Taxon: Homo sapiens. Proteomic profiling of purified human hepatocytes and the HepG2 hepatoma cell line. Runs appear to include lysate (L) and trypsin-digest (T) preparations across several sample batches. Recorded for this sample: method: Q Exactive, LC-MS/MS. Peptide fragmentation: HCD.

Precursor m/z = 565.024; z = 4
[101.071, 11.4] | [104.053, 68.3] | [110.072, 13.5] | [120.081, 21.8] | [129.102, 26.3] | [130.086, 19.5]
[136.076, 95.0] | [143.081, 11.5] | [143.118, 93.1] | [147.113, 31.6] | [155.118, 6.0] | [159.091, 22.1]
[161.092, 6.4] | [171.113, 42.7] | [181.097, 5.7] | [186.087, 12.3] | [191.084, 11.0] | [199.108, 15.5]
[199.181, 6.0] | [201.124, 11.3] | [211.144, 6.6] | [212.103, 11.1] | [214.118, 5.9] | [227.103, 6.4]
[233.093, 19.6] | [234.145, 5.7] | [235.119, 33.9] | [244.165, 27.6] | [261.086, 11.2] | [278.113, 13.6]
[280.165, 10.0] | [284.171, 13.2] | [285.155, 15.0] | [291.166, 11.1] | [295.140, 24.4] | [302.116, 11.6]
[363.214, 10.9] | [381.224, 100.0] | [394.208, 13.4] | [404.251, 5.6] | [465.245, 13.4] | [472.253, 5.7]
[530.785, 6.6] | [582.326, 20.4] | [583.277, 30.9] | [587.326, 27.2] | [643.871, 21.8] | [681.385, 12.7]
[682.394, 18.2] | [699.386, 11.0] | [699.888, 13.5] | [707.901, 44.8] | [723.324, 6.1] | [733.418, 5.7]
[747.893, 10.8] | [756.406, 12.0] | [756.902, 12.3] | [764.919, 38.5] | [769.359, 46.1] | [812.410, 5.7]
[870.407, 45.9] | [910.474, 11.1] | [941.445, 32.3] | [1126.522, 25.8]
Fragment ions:
147.113  y1 +K
284.171  y2 +H
381.224  y3 +P
583.277  y5 +SD
769.359  y6 +W
870.407  y7 +T
941.445  y8 +A
1126.522  y10 +GQ
723.324  y13 2+ +TSM
171.113  b2 +AV
285.155  b3 +N
582.326  b6 +PTV
681.385  b7 +V
129.102  y1-H2O
130.086  y1-NH3
363.214  y3-H2O
465.245  b5-H2O
143.118  a2
181.097  internal-PT-H2O
186.087  internal-GQ
199.108  internal-PT
201.124  internal-TV
212.103  internal-NP
214.118  internal-VN
233.093  internal-MT
235.119  internal-PH
101.071  imm Q
104.053  imm M
110.072  imm H
159.091  imm W
Candidate: AVNPTVVMTSMGQATWSDPHK (99%)
Monoisotopic mass: 2256.0667 Da
Matched intensity: 60%
Cleavages seen: 13 of 20
Protein: L-xylulose reductase (DCXR, Q7Z4W1)
Residues: 176-196
Neutral mass: 2256.067 Da
Stretches of unproven order: A1-V2, P4-V6, T9-M11, G12-Q13, S17-D18